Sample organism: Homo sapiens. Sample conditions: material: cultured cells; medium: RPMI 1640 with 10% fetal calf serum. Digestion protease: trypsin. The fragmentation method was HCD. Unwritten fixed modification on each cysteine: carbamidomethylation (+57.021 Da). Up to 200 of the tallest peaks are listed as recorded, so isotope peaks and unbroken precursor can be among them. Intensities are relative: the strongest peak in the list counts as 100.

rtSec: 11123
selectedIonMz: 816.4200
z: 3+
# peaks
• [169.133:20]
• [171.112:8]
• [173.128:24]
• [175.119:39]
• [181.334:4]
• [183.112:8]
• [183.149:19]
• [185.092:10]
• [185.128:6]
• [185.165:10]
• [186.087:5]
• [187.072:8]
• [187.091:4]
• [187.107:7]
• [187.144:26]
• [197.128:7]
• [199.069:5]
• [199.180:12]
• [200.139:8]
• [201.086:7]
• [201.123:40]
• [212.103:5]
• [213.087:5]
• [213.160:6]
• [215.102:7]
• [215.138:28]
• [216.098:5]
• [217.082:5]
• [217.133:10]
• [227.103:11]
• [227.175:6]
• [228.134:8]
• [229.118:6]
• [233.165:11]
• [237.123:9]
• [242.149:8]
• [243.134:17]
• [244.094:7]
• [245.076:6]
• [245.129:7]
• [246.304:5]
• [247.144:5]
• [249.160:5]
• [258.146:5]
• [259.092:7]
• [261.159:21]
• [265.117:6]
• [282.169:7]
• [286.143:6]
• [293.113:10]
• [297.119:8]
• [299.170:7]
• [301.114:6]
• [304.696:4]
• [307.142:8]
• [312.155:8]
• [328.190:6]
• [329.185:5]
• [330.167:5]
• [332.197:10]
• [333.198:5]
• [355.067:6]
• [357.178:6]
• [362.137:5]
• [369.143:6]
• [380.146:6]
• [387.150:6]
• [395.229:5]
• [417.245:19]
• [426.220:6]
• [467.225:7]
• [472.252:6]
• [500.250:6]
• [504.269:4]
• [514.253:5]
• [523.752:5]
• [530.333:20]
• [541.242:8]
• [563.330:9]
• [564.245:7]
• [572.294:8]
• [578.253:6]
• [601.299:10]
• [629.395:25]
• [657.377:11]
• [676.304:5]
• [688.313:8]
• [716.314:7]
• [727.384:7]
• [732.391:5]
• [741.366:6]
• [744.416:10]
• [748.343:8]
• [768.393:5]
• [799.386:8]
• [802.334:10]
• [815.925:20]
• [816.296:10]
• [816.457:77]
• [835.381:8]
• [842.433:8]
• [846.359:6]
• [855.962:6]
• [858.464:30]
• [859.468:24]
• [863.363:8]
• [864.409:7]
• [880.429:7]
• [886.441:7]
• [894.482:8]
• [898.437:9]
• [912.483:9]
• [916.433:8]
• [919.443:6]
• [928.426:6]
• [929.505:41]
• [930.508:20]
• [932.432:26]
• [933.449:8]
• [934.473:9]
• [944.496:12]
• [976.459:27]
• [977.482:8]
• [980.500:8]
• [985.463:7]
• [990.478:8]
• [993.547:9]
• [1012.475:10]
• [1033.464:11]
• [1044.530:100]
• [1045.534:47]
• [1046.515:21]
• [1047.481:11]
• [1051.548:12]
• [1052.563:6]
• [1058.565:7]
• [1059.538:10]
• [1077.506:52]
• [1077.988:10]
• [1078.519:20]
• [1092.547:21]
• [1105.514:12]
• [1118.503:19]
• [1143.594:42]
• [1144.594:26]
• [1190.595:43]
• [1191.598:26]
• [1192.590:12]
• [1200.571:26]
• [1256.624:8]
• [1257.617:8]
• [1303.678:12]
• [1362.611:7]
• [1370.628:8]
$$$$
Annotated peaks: 175.119 -> y1, 417.245 -> y3, 530.333 -> y4, 629.395 -> y5, 744.416 -> y6, 858.464 -> y7, 929.505 -> y8, 1044.530 -> y9, 1143.594 -> y10, 201.123 -> b2, 330.167 -> b3, 572.294 -> b5, 1077.506 -> b9, 1190.595 -> b10, 1303.678 -> b11, 912.483 -> y8-NH3, 514.253 -> y9-NH3 2+, 183.112 -> b2-H2O, 312.155 -> b3-H2O, 173.128 -> a2, 301.114 -> DAN internal, 859.468 -> y7 isotope, 930.508 -> y8 isotope, 1045.534 -> y9 isotope, 1144.594 -> y10 isotope, 1191.598 -> b10 isotope
Plausible peptides: {"VTELEDKFDLLVDANDVILER via the M+1 peak": "90%"}
Calculated mass: 2445.2639 Da
Share of listed intensity explained: 36%
Protein's organism: Homo sapiens
Precursor neutral mass: 2446.238 Da (M+1 peak)
Order taken from the database: V1-T2, L4-E5, D6-D9, L19-E20